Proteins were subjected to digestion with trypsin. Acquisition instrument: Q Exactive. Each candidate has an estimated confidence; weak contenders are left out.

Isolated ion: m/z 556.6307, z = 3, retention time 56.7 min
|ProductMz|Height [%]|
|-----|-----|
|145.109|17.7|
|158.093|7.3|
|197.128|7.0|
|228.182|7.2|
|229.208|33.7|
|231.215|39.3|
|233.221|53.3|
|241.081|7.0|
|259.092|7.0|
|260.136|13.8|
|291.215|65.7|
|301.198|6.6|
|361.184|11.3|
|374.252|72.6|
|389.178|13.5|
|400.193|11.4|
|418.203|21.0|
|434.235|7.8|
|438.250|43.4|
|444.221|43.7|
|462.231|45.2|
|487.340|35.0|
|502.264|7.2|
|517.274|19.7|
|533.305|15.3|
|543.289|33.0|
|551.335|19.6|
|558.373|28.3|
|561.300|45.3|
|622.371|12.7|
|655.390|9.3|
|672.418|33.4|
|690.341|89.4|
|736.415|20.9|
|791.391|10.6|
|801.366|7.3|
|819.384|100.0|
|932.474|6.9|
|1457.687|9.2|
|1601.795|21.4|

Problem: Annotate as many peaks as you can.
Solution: [(145.109, "whole tag"), (241.081, "int EE-H2O"), (259.092, "int EE"), (260.136, "b1"), (291.215, "y1"), (361.184, "b2"), (374.252, "y2-CH4SO"), (434.235, "a3"), (438.250, "y2"), (444.221, "b3-H2O"), (462.231, "b3"), (533.305, "a4"), (543.289, "b4-H2O"), (551.335, "y3"), (558.373, "y4-CH4SO"), (561.300, "b4"), (622.371, "y4"), (672.418, "y5-CH4SO"), (690.341, "b5"), (736.415, "y5"), (791.391, "a6"), (819.384, "b6"), (932.474, "b7")]

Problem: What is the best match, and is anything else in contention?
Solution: (itraq4)-DTTVEEINALM(ox)K(itraq4) [near certain, 99%]

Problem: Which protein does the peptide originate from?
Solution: Glyceraldehyde-3-phosphate dehydrogenase (gap_1, A0AAX2C0Y2), residues 254 to 265 (other genes whose proteins hold it: 3).

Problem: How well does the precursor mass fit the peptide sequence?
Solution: Calc. m/z 556.6303, error +0.7 ppm.

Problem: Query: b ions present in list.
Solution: b1, b2, b3, b4, b5, b6 and b7.